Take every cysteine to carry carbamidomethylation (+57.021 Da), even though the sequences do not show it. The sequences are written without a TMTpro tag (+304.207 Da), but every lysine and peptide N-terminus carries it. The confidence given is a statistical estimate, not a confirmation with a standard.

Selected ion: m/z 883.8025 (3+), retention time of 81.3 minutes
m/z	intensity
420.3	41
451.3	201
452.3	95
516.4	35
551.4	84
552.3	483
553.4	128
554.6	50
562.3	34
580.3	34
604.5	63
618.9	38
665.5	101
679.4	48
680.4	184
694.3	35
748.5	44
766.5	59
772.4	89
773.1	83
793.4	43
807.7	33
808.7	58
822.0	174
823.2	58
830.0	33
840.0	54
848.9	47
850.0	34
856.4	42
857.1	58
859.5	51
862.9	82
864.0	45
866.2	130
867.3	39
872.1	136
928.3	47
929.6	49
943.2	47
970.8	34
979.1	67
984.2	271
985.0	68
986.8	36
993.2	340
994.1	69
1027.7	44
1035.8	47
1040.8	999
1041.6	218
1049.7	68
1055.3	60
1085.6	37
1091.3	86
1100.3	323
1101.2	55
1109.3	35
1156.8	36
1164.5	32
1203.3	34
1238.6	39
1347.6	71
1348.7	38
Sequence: QFPEDYSDQEVLQTLTK (confidence 99%)
Modifications: only the fixed ones | Calculated monoisotopic mass: 2648.3831 Da | Precursor mass error: +1.0 ppm | Protein: DENN domain-containing protein 1A (DENND1A, Q8TEH3) | Protein positions: 36-52 | Species: Homo sapiens | Order not fixed by the main ion series: P3-E10, L12-Q13
Labelled peaks: y1 at 451.3, y2 at 552.3, y3 at 665.5, y4 at 766.5, y15++ at 1035.8, y16++ at 1109.3, b2 at 580.3, b10++ at 772.4, b11++ at 822.0, b14++ at 993.2, b15++ at 1049.7, b16++ at 1100.3, y4-H2O at 748.5, b2-H2O at 562.3, b14-H2O++ at 984.2, b15-H2O++ at 1040.8, b16-H2O++ at 1091.3, y2 iso1 at 553.4

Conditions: This sample is of Homo sapiens origin. Digestion: trypsin. For these measurements the instrument was Orbitrap Eclipse and fragmentation was done by CID. Fragment masses are of low resolution, good to about 0.5 m/z.